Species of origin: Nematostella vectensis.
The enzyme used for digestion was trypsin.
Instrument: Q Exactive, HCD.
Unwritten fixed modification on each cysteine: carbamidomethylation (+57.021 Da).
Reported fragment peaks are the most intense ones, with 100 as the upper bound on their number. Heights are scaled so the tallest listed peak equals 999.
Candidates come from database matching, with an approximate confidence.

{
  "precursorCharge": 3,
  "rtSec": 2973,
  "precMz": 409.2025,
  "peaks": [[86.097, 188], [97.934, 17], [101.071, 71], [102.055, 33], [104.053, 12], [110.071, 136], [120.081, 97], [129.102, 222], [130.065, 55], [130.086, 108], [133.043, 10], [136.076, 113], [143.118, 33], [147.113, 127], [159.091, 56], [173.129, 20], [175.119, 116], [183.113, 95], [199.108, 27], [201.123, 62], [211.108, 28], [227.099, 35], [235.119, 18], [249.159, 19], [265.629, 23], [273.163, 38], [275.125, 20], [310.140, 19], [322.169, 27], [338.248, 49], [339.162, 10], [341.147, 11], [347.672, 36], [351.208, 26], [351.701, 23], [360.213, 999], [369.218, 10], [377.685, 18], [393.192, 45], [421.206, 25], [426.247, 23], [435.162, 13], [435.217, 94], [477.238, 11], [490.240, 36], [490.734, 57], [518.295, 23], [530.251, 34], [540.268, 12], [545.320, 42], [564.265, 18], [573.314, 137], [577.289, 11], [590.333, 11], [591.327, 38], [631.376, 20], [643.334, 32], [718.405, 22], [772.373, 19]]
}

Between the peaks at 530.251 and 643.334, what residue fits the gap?
They sit 113.083 apart, and that matches leucine or isoleucine (L/I) (residue mass 113.084).

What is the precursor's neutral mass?
Neutral mass = 3 × (m/z − 1.00728) = 1224.586 Da.

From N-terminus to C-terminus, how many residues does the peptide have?
Number of residues: 10.

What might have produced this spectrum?
EVQPELHSMR (probable)

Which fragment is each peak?
immonium L/I 86.10; immonium Q 101.07; a1 102.06; immonium M 104.05; immonium H 110.07; y1 175.12; a2 201.12; b2-H2O 211.11; y4 2+ 265.63; y5 2+ 322.17; b3-H2O 339.16; y6-H2O 2+ 377.69; y3 393.19; y7 2+ 435.22; y8-H2O 2+ 490.24; y8-NH3 2+ 490.73; y4 530.25; y9-NH3 2+ 540.27; y5 643.33; y6 772.37

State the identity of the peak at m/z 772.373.
m/z 772.373 is due to y6, that is, the last 6 residues (ELHSMR), charge 1+.

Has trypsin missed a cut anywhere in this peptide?
No missed cleavages.